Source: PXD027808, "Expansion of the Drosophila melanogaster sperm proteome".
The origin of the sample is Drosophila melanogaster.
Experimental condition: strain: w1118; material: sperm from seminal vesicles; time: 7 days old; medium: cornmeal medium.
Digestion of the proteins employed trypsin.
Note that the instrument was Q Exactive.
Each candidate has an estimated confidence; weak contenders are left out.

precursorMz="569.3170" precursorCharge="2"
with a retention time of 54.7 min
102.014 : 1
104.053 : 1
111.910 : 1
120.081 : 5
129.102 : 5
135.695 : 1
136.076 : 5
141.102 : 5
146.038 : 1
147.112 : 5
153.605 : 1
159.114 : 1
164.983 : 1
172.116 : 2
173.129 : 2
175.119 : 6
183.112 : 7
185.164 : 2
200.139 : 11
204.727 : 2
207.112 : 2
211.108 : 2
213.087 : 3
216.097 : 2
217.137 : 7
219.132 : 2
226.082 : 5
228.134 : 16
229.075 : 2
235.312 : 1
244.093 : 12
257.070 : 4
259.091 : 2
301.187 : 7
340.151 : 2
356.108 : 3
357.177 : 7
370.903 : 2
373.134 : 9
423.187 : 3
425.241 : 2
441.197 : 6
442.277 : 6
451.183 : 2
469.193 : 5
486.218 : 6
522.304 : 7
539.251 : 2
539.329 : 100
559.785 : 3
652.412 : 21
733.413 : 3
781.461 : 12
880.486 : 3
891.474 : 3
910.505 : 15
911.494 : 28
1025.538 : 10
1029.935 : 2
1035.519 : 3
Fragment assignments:
| m/z | ion |
|---|---|
| 175.119 | y1 |
| 442.277 | y4 |
| 539.329 | y5 |
| 652.412 | y6 |
| 781.461 | y7 |
| 910.505 | y8 |
| 228.134 | b2 |
| 357.177 | b3 |
| 486.218 | b4 |
| 522.304 | y5-NH3 |
| 211.108 | b2-NH3 |
| 340.151 | b3-NH3 |
| 469.193 | b4-NH3 |
| 200.139 | a2 |
| 216.097 | NE-CO internal |
| 226.082 | NE-H2O internal |
| 244.093 | NE internal |
| 259.091 | EE internal |
| 373.134 | NEE internal |
Top hit: INEELPPGLR
Est. probability: 0.99
Modifications: none
Molecular formula: C50H84N14O16
Intensity explained: 62%
Cleavages seen: 6 of 9
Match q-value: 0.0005